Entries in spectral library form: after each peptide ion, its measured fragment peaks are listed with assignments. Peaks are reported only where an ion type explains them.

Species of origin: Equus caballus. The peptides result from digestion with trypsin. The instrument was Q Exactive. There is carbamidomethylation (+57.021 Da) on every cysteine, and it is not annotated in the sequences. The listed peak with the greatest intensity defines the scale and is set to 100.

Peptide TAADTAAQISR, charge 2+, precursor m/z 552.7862
101.07	33% "imm Q"
115.09	12% "internal AA-CO"
143.08	8% "internal AA"
145.10	100% "a2"
155.08	13% "b2-H2O"
173.09	70% "b2"
175.12	12% "y1"
201.12	8% "internal IS"
226.12	9% "b3-H2O"
288.12	9% "internal ADT"
375.24	5% "y3"
503.29	9% "y4"
574.33	23% "y5"
645.37	19% "y6"
746.42	34% "y7"
861.44	23% "y8"
932.48	37% "y9"
Assignment confidence: almost certain